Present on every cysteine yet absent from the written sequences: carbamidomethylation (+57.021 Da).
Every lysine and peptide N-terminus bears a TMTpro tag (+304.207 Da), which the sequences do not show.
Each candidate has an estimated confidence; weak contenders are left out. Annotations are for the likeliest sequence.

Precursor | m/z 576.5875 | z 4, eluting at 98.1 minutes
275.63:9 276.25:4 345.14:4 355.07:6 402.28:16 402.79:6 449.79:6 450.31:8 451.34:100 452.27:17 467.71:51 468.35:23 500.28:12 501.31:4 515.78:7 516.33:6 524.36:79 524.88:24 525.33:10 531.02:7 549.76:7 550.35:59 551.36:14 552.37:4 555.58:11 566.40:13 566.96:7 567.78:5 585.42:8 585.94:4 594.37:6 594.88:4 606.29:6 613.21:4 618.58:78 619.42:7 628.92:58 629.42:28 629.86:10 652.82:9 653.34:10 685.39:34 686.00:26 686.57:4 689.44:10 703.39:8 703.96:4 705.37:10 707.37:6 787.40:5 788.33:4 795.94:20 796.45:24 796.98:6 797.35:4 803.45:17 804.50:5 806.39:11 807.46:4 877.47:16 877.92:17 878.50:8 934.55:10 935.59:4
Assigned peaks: 449.79 y5++ | 451.34 y1 | 452.27 y1 M+1 | 500.28 y6++ | 524.36 b7++ | 550.35 y2 | 551.36 y2 M+1 | 594.37 b9-H2O++ | 628.92 y9++ | 653.34 b10++ | 685.39 y10++ | 689.44 b4 | 703.39 b11++ | 795.94 b13++ | 803.45 b5 | 804.50 b5 M+1 | 877.47 b14++ | 934.55 b6 | 935.59 b6 M+1
Putative IDs:
* TLVANMITGVTQGYVK: 99%
Molecular formula: C91[13C]14H177N21[15N]4O29S
Mass error: -0.3 ppm
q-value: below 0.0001
Protein: Large ribosomal subunit protein uL6 (rplF, A0A291QE32)
Taxon: Streptomyces formicae
Residues whose order the peaks leave open: T1-A4, T8-V10, Q12-G13

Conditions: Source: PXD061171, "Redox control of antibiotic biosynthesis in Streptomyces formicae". The sample under study is from Streptomyces formicae. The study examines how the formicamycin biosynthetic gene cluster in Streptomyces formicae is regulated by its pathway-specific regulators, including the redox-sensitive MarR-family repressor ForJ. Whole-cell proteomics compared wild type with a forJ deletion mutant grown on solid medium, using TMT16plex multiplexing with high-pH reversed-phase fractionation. Experimental condition: material: whole-cell biomass; medium: SFM agar; time: 5 days growth. enzyme=trypsin. Mass spectrometer: Orbitrap Eclipse. Fragmentation method: CID. The fragment scans are low resolution (about ±0.5 m/z).